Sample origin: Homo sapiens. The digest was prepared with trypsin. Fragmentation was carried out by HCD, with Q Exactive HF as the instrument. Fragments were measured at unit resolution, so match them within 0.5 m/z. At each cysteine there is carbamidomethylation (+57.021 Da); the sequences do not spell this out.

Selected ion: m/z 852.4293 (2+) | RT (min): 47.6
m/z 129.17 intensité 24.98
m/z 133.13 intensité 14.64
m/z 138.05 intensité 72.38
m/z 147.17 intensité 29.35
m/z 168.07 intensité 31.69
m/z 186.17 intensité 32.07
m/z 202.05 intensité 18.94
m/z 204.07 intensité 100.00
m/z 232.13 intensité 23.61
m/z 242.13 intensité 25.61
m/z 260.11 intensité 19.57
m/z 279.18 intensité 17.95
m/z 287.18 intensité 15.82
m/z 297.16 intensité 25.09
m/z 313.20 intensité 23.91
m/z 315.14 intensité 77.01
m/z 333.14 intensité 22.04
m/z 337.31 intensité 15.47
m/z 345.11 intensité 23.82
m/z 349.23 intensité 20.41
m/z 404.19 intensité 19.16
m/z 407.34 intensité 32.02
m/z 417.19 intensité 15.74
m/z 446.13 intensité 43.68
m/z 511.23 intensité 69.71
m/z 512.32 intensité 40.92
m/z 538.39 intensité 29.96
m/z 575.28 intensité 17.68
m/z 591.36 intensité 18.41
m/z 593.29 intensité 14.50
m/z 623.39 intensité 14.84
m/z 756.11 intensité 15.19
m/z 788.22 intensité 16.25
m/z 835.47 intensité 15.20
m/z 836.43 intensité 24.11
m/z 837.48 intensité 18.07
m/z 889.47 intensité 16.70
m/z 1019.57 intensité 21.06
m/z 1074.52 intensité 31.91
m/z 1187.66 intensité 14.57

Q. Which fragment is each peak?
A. 129.17 is y1-18, 147.17 is y1, 260.11 is y2-18, 315.14 is b3-18, 333.14 is b3, 349.23 is y3, 404.19 is b4, 591.36 is y5, 889.47 is y8, 1074.52 is y10, 1187.66 is y11

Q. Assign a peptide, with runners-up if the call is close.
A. TACALIGQGQLNQAMK - 0.99

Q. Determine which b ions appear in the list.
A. b3 and b4.